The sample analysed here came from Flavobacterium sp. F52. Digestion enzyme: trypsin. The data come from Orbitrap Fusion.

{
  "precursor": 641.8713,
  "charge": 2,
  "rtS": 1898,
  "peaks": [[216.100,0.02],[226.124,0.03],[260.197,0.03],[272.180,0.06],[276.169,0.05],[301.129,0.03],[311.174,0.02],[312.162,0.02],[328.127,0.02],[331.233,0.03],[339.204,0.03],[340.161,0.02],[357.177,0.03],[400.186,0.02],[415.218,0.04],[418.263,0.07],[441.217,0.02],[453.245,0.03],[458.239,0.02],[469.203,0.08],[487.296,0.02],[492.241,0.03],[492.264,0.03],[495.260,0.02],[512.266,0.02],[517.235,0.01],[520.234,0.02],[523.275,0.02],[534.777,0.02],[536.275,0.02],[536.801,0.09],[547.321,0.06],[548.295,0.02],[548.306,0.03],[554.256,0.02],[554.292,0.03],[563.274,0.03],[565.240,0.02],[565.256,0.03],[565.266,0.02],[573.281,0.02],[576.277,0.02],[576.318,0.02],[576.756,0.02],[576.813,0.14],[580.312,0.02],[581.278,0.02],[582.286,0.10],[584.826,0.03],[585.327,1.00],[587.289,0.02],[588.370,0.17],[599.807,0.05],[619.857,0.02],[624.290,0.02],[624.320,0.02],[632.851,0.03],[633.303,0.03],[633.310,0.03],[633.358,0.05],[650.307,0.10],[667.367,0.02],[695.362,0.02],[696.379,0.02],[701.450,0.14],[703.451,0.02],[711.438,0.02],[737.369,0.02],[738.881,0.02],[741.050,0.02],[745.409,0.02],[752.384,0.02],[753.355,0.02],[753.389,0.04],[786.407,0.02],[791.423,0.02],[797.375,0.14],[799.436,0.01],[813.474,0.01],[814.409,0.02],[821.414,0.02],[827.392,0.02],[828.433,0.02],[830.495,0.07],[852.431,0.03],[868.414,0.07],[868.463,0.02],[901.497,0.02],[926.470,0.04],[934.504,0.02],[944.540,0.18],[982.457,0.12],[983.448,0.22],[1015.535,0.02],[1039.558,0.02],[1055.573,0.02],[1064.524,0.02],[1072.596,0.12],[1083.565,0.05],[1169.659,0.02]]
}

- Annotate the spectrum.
  260.20: y2; 331.23: y3; 418.26: y4; 588.37: y6; 701.45: y7; 830.50: y8; 944.54: y9; 1072.60: y10; 536.80: y10++; 1169.66: y11; 585.33: y11++; 339.20: b3; 453.25: b4; 582.29: b5; 695.36: b6; 752.38: b7; 813.47: y8-NH3; 1055.57: y10-NH3; 576.32: y11-H2O++; 576.81: y11-NH3++; 565.27: b5-NH3; 934.50: b9-H2O; 554.29: a5; 633.36: precursor-NH3++; 340.16: int(PQN); 357.18: int(NEI); 469.20: int(PQNE)

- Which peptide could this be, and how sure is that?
  LPQNEIGLSALK (99%)
Probable second peptide in the scan: LWNAFSATDTR, charge 2, m/z 641.31; its peaks: 492.24: y4; 563.27: y5; 650.31: y6; 797.38: y7; 868.41: y8; 982.46: y9